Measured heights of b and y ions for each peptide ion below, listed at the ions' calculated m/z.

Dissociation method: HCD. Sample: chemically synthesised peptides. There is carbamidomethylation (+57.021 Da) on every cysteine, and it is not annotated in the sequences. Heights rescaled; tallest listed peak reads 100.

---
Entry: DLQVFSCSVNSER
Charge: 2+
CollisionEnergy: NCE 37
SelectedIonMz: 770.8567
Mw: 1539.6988
data:
  175.1190: 32  # y1
  229.1183: 34  # b2
  357.1768: 40  # b3
  391.1936: 10  # y3
  456.2453: 9  # b4
  505.2365: 12  # y4
  604.3049: 11  # y5
  691.3369: 16  # y6
  851.3676: 17  # y7
  938.3996: 47  # y8
  1085.4680: 100  # y9
  1184.5365: 45  # y10

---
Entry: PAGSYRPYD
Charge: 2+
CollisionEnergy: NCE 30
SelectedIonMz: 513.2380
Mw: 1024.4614
data:
  134.0448: 41  # y1
  169.0972: 44  # b2
  226.1186: 13  # b3
  313.1506: 4  # b4
  394.1609: 7  # y3
  446.7192: 8  # b8^2
  550.2620: 3  # y4
  632.3151: 7  # b6
  713.3253: 11  # y5
  800.3574: 9  # y6
  857.3788: 100  # y7
  928.4159: 85  # y8

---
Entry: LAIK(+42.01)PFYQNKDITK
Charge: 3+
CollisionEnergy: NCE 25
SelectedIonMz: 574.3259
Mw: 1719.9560
data:
  147.1128: 5  # y1
  185.1284: 22  # b2
  248.1605: 3  # y2
  298.2125: 8  # b3
  361.2445: 3  # y3
  468.3181: 6  # b4
  476.2715: 1  # y4
  505.2693: 2  # y8^2
  578.8035: 2  # y9^2
  627.3299: 100  # y10^2
  680.8666: 2  # b11^2
  712.3826: 75  # y11^2
  718.4094: 2  # y6
  768.9247: 76  # y12^2
  804.4432: 41  # y13^2
  846.4680: 3  # y7
  1009.5313: 3  # y8
  1156.5997: 2  # y9
  1253.6525: 19  # y10

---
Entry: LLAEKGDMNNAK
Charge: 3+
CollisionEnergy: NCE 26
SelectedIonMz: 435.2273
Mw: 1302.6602
data:
  147.1128: 4  # y1
  218.1499: 2  # y2
  227.1754: 9  # b2
  332.1928: 2  # y3
  439.2134: 33  # y8^2
  446.2358: 2  # y4
  503.7347: 10  # y9^2
  539.2533: 100  # y10^2
  577.2762: 7  # y5
  595.7953: 53  # y11^2
  692.3032: 4  # y6
  749.3246: 32  # y7
  877.4196: 10  # y8
  1006.4622: 2  # y9

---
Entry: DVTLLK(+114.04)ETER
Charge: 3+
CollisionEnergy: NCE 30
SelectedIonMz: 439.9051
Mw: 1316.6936
data:
  175.1190: 27  # y1
  215.1026: 39  # b2
  304.1616: 12  # y2
  316.1503: 12  # b3
  388.6985: 19  # y5^2
  405.2092: 44  # y3
  445.2405: 63  # y6^2
  501.7826: 17  # y7^2
  534.2518: 100  # y4
  552.3064: 17  # y8^2
  776.3897: 88  # y5
  889.4738: 100  # y6
  1002.5579: 6  # y7

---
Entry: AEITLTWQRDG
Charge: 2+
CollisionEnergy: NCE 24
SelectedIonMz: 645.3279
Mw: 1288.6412
data:
  201.0870: 51  # b2
  314.1711: 25  # b3
  347.1674: 19  # y3
  415.2187: 33  # b4
  438.2221: 6  # y7^2
  475.2259: 27  # y4
  488.7460: 5  # y8^2
  528.3028: 16  # b5
  545.2880: 30  # y9^2
  607.8118: 9  # b10^2
  629.3505: 17  # b6
  661.3052: 47  # y5
  762.3529: 100  # y6
  815.4298: 9  # b7
  875.4370: 46  # y7
  976.4847: 53  # y8
  1089.5687: 14  # y9

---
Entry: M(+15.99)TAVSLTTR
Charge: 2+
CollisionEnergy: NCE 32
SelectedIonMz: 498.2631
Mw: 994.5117
data:
  175.1190: 6  # y1
  249.0903: 49  # b2
  276.1666: 4  # y2
  320.1275: 15  # b3
  338.7030: 2  # y6^2
  377.2143: 16  # y3
  419.1959: 2  # b4
  490.2984: 15  # y4
  577.3304: 100  # y5
  676.3988: 74  # y6
  747.4359: 77  # y7
  848.4836: 20  # y8

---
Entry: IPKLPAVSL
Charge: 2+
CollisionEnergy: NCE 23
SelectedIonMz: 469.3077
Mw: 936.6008
data:
  132.1019: 19  # y1
  211.1441: 7  # b2
  219.1339: 95  # y2
  318.2024: 3  # y3
  339.2391: 3  # b3
  360.2444: 11  # b7^2
  389.2395: 1  # y4
  403.7604: 23  # b8^2
  412.7657: 90  # y8^2
  452.3231: 9  # b4
  486.2922: 8  # y5
  549.3759: 1  # b5
  599.3763: 3  # y6
  620.4130: 12  # b6
  719.4814: 100  # b7
  727.4713: 17  # y7
  806.5134: 20  # b8
  824.5240: 61  # y8